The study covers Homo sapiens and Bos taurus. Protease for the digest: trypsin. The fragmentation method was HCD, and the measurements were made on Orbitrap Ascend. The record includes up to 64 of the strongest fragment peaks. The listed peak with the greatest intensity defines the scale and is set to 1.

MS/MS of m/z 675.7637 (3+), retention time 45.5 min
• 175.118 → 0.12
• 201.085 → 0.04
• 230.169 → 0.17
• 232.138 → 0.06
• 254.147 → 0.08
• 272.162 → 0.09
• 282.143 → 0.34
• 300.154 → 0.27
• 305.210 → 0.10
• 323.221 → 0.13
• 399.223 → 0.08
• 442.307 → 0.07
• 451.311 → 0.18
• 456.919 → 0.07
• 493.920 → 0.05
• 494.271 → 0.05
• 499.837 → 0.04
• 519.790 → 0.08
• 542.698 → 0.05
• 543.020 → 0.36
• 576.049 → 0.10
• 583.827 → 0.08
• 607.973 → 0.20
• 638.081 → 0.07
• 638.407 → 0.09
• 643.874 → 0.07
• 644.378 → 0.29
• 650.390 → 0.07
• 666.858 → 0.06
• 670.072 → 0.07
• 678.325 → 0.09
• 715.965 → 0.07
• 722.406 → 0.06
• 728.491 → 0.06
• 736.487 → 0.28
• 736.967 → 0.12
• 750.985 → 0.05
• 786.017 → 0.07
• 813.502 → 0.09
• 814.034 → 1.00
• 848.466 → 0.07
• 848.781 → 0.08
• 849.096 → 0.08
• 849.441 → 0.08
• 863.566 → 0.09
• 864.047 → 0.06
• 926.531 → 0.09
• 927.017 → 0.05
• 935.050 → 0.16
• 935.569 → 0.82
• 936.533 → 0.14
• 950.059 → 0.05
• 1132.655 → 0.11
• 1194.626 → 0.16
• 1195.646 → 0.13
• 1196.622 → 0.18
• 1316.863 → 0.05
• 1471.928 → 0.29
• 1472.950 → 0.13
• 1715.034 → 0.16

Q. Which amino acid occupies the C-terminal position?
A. Lysine, symbol K.

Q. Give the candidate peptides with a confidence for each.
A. (+42.01)-ASVVPVK(+304.21)DK(+304.21)K(+304.21)
Probability: 0.99

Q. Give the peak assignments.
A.
* 201.085 = b2
* 272.162 = a3
* 282.143 = b3-18
* 300.154 = b3
* 305.210 = intact tag
* 399.223 = b4
* 442.307 = y2(2+)
* 451.311 = y1
* 499.837 = y3(2+)
* 576.049 = y7(3+)
* 638.081 = y9(3+)
* 715.965 = y4(2+)
* 728.491 = int. VPVK(+304.21)
* 814.034 = y6(2+)
* 863.566 = y7(2+)